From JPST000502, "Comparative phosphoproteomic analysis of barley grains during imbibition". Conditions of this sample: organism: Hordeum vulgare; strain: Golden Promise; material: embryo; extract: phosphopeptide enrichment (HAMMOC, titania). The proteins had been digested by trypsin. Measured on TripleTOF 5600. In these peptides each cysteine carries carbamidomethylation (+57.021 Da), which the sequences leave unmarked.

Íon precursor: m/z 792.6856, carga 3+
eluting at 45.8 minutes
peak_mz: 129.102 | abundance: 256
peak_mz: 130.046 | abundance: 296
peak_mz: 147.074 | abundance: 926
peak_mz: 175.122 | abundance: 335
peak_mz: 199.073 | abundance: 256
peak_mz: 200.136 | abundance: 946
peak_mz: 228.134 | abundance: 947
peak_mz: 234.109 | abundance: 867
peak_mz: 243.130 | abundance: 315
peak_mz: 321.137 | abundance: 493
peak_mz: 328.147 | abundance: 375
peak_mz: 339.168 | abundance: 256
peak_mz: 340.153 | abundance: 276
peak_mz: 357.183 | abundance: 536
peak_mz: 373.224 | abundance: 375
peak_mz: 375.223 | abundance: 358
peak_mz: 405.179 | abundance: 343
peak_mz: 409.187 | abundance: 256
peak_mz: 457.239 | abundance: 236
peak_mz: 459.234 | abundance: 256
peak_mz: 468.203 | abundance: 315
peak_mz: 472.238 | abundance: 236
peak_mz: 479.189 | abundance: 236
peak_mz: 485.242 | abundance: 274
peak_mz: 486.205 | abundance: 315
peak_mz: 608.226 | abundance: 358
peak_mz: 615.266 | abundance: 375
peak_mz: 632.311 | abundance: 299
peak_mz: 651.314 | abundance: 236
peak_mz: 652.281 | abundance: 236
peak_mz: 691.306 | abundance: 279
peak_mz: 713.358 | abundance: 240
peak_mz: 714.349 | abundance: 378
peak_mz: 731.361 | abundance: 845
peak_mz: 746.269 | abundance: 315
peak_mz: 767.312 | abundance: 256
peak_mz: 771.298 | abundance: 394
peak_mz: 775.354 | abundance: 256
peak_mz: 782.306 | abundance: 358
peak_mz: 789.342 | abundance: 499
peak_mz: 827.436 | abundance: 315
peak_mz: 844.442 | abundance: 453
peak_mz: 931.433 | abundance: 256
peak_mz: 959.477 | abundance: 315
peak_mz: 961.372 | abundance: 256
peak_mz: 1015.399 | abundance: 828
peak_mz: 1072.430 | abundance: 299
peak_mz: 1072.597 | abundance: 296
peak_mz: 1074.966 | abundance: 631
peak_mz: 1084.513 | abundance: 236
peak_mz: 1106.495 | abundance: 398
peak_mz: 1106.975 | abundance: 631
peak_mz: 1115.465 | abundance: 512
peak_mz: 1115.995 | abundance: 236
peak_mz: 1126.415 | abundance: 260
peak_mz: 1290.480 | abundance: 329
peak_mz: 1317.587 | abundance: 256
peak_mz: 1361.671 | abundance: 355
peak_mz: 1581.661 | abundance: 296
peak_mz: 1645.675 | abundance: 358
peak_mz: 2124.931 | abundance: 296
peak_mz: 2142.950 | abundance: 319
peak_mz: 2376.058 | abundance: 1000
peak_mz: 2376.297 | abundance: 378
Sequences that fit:
1. NLEGAFVLNQM(+15.99)QPEHDESSSQ, 99%
Precursor mass error: +0.6 ppm
Explained intensity: 61%
Residues whose order the peaks leave open: N1-L2, G4-A5, N9-Q10, M11-Q12, P13-S18
Peak annotations:
peak_mz: 129.102 | abundance: 256 | annotation: unassigned
peak_mz: 130.046 | abundance: 296 | annotation: unassigned
peak_mz: 147.074 | abundance: 926 | annotation: y1
peak_mz: 175.122 | abundance: 335 | annotation: unassigned
peak_mz: 199.073 | abundance: 256 | annotation: unassigned
peak_mz: 200.136 | abundance: 946 | annotation: a2
peak_mz: 228.134 | abundance: 947 | annotation: b2
peak_mz: 234.109 | abundance: 867 | annotation: y2
peak_mz: 243.130 | abundance: 315 | annotation: unassigned
peak_mz: 321.137 | abundance: 493 | annotation: y3
peak_mz: 328.147 | abundance: 375 | annotation: unassigned
peak_mz: 339.168 | abundance: 256 | annotation: b3-H2O
peak_mz: 340.153 | abundance: 276 | annotation: b3-NH3
peak_mz: 357.183 | abundance: 536 | annotation: b3
peak_mz: 373.224 | abundance: 375 | annotation: unassigned
peak_mz: 375.223 | abundance: 358 | annotation: unassigned
peak_mz: 405.179 | abundance: 343 | annotation: internal EGAF
peak_mz: 409.187 | abundance: 256 | annotation: unassigned
peak_mz: 457.239 | abundance: 236 | annotation: a5
peak_mz: 459.234 | abundance: 256 | annotation: unassigned
peak_mz: 468.203 | abundance: 315 | annotation: b5-NH3
peak_mz: 472.238 | abundance: 236 | annotation: unassigned
peak_mz: 479.189 | abundance: 236 | annotation: internal PEHD
peak_mz: 485.242 | abundance: 274 | annotation: b5
peak_mz: 486.205 | abundance: 315 | annotation: unassigned
peak_mz: 608.226 | abundance: 358 | annotation: unassigned
peak_mz: 615.266 | abundance: 375 | annotation: b6-NH3
peak_mz: 632.311 | abundance: 299 | annotation: b6
peak_mz: 651.314 | abundance: 236 | annotation: unassigned
peak_mz: 652.281 | abundance: 236 | annotation: unassigned
peak_mz: 691.306 | abundance: 279 | annotation: unassigned
peak_mz: 713.358 | abundance: 240 | annotation: b7-H2O
peak_mz: 714.349 | abundance: 378 | annotation: b7-NH3
peak_mz: 731.361 | abundance: 845 | annotation: b7
peak_mz: 746.269 | abundance: 315 | annotation: unassigned
peak_mz: 767.312 | abundance: 256 | annotation: unassigned
peak_mz: 771.298 | abundance: 394 | annotation: y7-H2O
peak_mz: 775.354 | abundance: 256 | annotation: unassigned
peak_mz: 782.306 | abundance: 358 | annotation: unassigned
peak_mz: 789.342 | abundance: 499 | annotation: unassigned
peak_mz: 827.436 | abundance: 315 | annotation: b8-NH3
peak_mz: 844.442 | abundance: 453 | annotation: b8
peak_mz: 931.433 | abundance: 256 | annotation: unassigned
peak_mz: 959.477 | abundance: 315 | annotation: unassigned
peak_mz: 961.372 | abundance: 256 | annotation: unassigned
peak_mz: 1015.399 | abundance: 828 | annotation: y9
peak_mz: 1072.430 | abundance: 299 | annotation: unassigned
peak_mz: 1072.597 | abundance: 296 | annotation: unassigned
peak_mz: 1074.966 | abundance: 631 | annotation: y19 2+
peak_mz: 1084.513 | abundance: 236 | annotation: unassigned
peak_mz: 1106.495 | abundance: 398 | annotation: b20-H2O 2+
peak_mz: 1106.975 | abundance: 631 | annotation: b20-NH3 2+
peak_mz: 1115.465 | abundance: 512 | annotation: unassigned
peak_mz: 1115.995 | abundance: 236 | annotation: unassigned
peak_mz: 1126.415 | abundance: 260 | annotation: y10-NH3
peak_mz: 1290.480 | abundance: 329 | annotation: y11
peak_mz: 1317.587 | abundance: 256 | annotation: unassigned
peak_mz: 1361.671 | abundance: 355 | annotation: b12
peak_mz: 1581.661 | abundance: 296 | annotation: unassigned
peak_mz: 1645.675 | abundance: 358 | annotation: y14
peak_mz: 2124.931 | abundance: 296 | annotation: b19-H2O
peak_mz: 2142.950 | abundance: 319 | annotation: b19
peak_mz: 2376.058 | abundance: 1000 | annotation: prec
peak_mz: 2376.297 | abundance: 378 | annotation: unassigned